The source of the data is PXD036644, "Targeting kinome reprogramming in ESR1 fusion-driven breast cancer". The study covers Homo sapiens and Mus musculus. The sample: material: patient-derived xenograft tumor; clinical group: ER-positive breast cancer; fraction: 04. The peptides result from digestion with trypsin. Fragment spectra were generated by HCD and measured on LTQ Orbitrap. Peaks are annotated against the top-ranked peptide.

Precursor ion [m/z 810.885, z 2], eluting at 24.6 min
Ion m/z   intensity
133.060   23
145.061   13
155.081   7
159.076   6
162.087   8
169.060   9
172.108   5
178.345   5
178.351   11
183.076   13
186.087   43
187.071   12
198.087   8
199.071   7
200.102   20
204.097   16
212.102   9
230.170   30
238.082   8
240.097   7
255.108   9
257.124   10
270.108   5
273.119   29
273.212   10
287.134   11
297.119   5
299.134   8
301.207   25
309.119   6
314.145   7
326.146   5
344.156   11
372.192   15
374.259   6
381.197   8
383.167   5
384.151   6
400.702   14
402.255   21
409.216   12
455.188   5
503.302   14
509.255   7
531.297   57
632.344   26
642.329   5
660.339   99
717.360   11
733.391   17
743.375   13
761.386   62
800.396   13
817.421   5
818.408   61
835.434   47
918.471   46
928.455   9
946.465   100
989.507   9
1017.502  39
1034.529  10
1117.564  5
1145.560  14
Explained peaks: 133.060 y1; 204.097 y2; 301.207 b1; 402.255 b2; 531.297 b3; 660.339 b4; 761.386 b5; 818.408 b6; 946.465 b7; 1017.502 b8; 1145.560 b9; 186.087 y2-H2O; 187.071 y2-NH3; 314.145 y3-H2O; 642.329 b4-H2O; 743.375 b5-H2O; 800.396 b6-H2O; 928.455 b7-H2O; 273.212 a1; 374.259 a2; 503.302 a3; 632.344 a4; 733.391 a5; 918.471 a7; 989.507 a8; 1117.564 a9; 145.061 int. SG; 159.076 int. TG; 172.108 int. QA-CO; 200.102 int. QA; 255.108 int. QSG-H2O; 257.124 int. GQA; 273.119 int. QSG; 287.134 int. TGQ; 344.156 int. AQSG; 230.170 cleaved tag
Peptide matches:
- [TMT6plex]-ATEETGQAQSGQAN (near certain, 99%)
Formula: C61[13C]4H106N19[15N]O28; Backbone bonds with an ion: 11 of 13; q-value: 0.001; Measured neutral mass: 1619.755 Da; Specificity: one end was not made by the enzyme; Residues the ladder does not order: S10-Q12